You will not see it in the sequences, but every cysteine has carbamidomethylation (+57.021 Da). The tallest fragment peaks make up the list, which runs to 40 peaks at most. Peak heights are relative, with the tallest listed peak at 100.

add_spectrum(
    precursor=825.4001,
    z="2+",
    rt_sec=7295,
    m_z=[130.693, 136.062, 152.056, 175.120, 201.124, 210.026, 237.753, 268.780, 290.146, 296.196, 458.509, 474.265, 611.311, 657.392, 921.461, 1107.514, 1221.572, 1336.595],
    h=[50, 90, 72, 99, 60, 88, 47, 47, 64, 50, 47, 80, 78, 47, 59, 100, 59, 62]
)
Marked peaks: {"y1+ +R": 175.120, "y2+ +D": 290.146, "y4+ +AI": 474.265, "y7+ +FYH": 921.461, "y9+ +GE": 1107.514, "y10+ +N": 1221.572, "y11+ +D": 1336.595, "b2+ +LS": 201.124, "b3-H2O+": 296.196}
First choice: LSIDNGEFYHAIDR (firm, 99%)
Mods: none; Elemental formula: C73H108N20O24; Calculated monoisotopic mass: 1648.7845 Da; Matched intensity: 53%; Observed mass: 1648.786 Da; Order not fixed by the main ion series: L1-S2, G6-E7, F8-H10, A11-I12

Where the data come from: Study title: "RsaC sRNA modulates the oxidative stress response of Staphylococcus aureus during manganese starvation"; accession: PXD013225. Sampled organism(s): Staphylococcus aureus. Experimental condition: material: cytoplasmic proteins; method: label-free nanoLC-MS/MS. Digestion was done with trypsin.